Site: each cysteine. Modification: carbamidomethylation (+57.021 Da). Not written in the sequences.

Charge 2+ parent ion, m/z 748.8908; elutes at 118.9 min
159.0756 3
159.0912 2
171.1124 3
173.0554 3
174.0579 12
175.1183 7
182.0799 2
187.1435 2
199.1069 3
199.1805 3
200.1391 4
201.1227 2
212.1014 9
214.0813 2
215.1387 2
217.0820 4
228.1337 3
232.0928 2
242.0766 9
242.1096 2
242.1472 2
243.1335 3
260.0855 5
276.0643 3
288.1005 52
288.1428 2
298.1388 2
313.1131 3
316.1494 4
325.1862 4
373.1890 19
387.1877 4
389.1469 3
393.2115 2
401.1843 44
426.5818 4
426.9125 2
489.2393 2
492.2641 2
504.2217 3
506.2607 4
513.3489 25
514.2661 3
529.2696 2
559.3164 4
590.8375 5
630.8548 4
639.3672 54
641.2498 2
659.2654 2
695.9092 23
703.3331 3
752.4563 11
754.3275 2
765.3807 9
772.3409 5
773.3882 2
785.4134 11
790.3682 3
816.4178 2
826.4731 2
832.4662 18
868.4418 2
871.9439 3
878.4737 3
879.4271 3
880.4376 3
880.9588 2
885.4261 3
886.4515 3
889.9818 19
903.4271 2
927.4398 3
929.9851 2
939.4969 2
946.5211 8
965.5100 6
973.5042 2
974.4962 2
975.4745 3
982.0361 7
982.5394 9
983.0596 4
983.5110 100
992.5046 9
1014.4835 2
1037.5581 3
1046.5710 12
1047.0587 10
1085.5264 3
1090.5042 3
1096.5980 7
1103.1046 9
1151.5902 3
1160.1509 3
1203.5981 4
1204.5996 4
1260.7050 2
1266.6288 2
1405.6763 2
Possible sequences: {"[Acetyl]-MNLLPTPESPVTR": 0.99}
Monoisotopic mass: 1495.7705 Da
Bonds covered: 8 of 12
Fragment matches:
| m/z | ion |
|---|---|
| 983.5110 | y9 |
| 288.1005 | b2 |
| 401.1843 | b3 |
| 373.1890 | a3 |
| 174.0579 | b1 |
| 785.4134 | y7 |
| 1096.5980 | y10 |
| 175.1183 | y1 |
| 965.5100 | y9-H2O |
| 559.3164 | y5 |
| 1204.5996 | b11-NH3 |
| 1203.5981 | b11-H2O |
| 886.4515 | y8 |
| 514.2661 | b4 |
| 393.2115 | y7(2+) |
| 492.2641 | y9(2+) |
| 868.4418 | y8-H2O |
Likely also present: TDVAVQIISNIYHNFPEQR (3+, m/z 748.71): b2 217.0820, b3 316.1494, b4 387.1877, y4 529.2696, y7 927.4398, y8 1090.5042

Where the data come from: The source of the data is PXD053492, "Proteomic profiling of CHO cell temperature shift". The sample originates from Cricetulus griseus. The sample: strain: CHO-K1 (monoclonal antibody producing); material: cells; medium: SFM-II; treatment: temperature shift to 31 °C. Protease for the digest: trypsin. Instrument used: Orbitrap Eclipse. Fragmentation used: HCD.